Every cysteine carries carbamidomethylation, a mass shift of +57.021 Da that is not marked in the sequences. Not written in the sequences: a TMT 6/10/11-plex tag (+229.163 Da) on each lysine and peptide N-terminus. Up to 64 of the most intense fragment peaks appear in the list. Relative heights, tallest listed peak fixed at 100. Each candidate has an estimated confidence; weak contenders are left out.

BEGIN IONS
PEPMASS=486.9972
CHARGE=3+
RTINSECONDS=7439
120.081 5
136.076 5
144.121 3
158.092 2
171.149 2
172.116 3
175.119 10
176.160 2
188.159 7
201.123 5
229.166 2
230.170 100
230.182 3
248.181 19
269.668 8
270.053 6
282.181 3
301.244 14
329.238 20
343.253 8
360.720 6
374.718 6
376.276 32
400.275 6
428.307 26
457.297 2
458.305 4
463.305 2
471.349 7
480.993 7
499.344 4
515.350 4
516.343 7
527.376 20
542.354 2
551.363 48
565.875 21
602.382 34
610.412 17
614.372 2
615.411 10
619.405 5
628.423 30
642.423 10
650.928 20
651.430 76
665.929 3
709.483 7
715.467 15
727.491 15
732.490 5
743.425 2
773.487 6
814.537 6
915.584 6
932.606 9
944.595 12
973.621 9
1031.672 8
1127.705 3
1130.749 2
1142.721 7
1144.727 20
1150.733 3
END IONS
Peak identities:
  201.12 int VT
  230.17 cleaved tag
  301.24 a1
  329.24 b1
  376.28 y1
  428.31 b2
  480.99 prec-H2O 3+
  515.35 y2-NH3
  516.34 y7 2+
  527.38 b3
  542.35 b8 2+
  565.88 y8 2+
  602.38 y3-NH3
  610.41 b4-H2O
  619.41 y3
  628.42 b4
  709.48 b5-H2O
  715.47 y4-NH3
  727.49 b5
  732.49 y4
  814.54 y5-NH3
  915.58 y6-NH3
  932.61 y6
  1031.67 y7
  1130.75 y8
Possible sequences:
#1 VVVTVISRK (0.99)
Mods: only the fixed ones; Theoretical neutral mass: 1457.9699 Da; Explained intensity: 54%; Bond coverage: 7 of 8; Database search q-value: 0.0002; Species: Homo sapiens; Order taken from the database: S7-R8

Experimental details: Sample origin: Homo sapiens. Recorded for this sample: material: lung tissue; clinical group: never-smoker lung adenocarcinoma without EGFR or ALK alteration; extract: tryptic peptides, high-pH reversed-phase fraction, global proteome; fraction: 9. The peptides come from proteins digested with trypsin. Data were collected with HCD fragmentation on Q Exactive.